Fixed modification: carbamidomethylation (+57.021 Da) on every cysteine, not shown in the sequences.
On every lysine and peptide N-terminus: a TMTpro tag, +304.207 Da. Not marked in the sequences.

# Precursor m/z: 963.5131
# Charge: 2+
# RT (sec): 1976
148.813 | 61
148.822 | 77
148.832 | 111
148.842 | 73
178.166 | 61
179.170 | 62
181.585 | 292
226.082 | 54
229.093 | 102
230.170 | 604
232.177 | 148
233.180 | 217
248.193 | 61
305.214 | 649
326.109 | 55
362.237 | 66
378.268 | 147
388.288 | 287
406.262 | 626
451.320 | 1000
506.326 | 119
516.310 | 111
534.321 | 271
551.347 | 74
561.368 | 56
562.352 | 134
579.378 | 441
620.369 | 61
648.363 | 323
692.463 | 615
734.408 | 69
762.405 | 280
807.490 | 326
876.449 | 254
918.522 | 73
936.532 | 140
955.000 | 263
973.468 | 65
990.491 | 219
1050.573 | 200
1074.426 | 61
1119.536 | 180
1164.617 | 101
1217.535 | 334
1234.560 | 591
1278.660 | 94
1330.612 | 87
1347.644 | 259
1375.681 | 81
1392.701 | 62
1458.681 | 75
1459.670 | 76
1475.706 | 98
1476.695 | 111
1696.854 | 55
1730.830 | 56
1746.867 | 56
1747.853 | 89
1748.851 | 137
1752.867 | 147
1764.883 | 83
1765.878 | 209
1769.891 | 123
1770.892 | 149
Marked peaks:
451.320: y1+
579.378: y2+
692.463: y3+
807.490: y4+
936.532: y5+
1050.573: y6+
1164.617: y7+
1278.660: y8+
1392.701: y9+
406.262: b1+
534.321: b2+
648.363: b3+
762.405: b4+
876.449: b5+
990.491: b6+
1119.536: b7+
1234.560: b8+
1347.644: b9+
1475.706: b10+
561.368: y2-H2O+
562.352: y2-NH3+
918.522: y5-H2O+
1375.681: y9-NH3+
516.310: b2-H2O+
973.468: b6-NH3+
1217.535: b8-NH3+
1330.612: b9-NH3+
1458.681: b10-NH3+
378.268: a1+
506.326: a2+
620.369: a3+
734.408: a4+
955.000: p-NH3++
229.093: NN internal
305.214: whole tag
Peptide: TQNNNNEDLQK (firm)
Formula: C67[13C]14H134N20[15N]4O29
Error: +0.9 ppm
Share of listed intensity explained: 70%
Cleavages seen: 10 of 10
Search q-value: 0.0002
Source protein: Replication factor C subunit 1 (PF3D7_0219600, O96271)
Position in protein: 197-207

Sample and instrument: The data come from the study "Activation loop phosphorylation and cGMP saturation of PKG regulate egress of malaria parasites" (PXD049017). Sample organism: Plasmodium falciparum 3D7. Recorded for this sample: strain: 3D7; material: schizonts; treatment: compound 2 for 2 h then washout for 15 min; extract: phosphopeptides (SMOAC TiO2 and Fe-NTA), high pH reversed-phase fraction; tmt mix: PKG-GFP control, pkg T695A and pkg T695E lines (rapamycin treated), 3 biological x 2 technical replicates; fraction: 4. Proteolytic enzyme: trypsin. Spectra were recorded on Orbitrap Eclipse using HCD fragmentation.